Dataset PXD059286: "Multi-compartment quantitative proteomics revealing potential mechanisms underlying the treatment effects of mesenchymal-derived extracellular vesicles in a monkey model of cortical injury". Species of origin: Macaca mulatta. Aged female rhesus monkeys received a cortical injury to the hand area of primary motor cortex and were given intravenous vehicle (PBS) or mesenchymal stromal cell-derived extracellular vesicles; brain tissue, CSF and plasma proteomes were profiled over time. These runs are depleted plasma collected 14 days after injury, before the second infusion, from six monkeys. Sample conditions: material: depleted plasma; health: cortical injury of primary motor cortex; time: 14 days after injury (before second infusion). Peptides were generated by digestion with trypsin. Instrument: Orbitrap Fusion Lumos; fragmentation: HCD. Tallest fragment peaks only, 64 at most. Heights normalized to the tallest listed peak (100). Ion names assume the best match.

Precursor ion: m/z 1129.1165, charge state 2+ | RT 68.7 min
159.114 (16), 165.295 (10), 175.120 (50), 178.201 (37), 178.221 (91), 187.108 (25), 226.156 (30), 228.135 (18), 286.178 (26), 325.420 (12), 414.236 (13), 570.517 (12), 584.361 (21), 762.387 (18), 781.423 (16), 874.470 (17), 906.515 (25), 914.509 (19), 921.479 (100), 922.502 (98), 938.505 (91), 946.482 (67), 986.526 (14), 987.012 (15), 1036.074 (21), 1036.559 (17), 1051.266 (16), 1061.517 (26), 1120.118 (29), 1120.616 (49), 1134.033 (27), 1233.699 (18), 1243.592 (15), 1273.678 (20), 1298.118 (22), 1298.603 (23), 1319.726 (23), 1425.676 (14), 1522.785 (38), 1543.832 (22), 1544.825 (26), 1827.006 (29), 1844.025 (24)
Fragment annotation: {"175.12": "y1", "584.36": "y5", "938.51": "y8", "1233.70": "y11", "1844.03": "y19", "922.50": "y19++", "986.53": "y20++", "1036.07": "y21++", "187.11": "b2", "286.18": "b3", "414.24": "b4", "1319.73": "b15", "921.48": "y8-NH3", "1273.68": "y12-NH3", "1543.83": "y16-NH3", "1827.01": "y19-NH3", "159.11": "a2", "1120.12": "precursor-H2O++", "1120.62": "precursor-NH3++", "228.14": "int(VQ)", "1544.83": "y16-NH3 isotope"}
Interpretation: SVVQPSVGAAAGPVVPPC[Carbamidomethyl]PGRVR
P(correct): 90%
Theoretical neutral mass: 2256.2161 Da
Precursor mass error: +1.0 ppm
Intensity explained: 56%
Backbone bonds with an ion: 7 of 22
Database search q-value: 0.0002
Precursor neutral mass: 2256.218 Da
Order taken from the database: S1-V2, P5-G12, P13-V15, P16-C18, P19-V22